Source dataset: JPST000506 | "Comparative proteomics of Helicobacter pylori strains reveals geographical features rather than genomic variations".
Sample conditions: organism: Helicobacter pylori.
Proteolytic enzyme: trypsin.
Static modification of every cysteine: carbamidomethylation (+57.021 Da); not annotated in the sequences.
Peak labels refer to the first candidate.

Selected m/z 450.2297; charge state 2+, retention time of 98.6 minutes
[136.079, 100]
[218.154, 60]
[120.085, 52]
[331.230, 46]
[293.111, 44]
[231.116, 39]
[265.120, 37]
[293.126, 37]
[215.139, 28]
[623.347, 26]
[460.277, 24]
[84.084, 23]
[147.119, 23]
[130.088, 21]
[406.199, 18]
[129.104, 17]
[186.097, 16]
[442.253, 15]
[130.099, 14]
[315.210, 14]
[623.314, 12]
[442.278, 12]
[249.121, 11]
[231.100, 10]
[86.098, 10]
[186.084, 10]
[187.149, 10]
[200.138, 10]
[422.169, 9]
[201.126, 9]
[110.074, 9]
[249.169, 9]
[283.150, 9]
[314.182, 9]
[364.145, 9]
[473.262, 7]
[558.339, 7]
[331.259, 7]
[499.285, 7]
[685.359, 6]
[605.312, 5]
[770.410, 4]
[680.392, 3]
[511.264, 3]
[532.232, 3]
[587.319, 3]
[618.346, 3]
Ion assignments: 218.154 [y2], 331.230 [y3], 460.277 [y4], 623.347 [y5], 770.410 [y6], 129.104 [y1-H2O], 130.088 [y1-NH3], 200.138 [y2-H2O], 201.126 [y2-NH3], 422.169 [b3-H2O], 249.121 [a2], 406.199 [int(YEL)], 86.098 [immonium L/I]
Leading candidate: EFYELAK
Estimated probability: 0.99
PTMs: none; Residues whose order the peaks leave open: A6-K7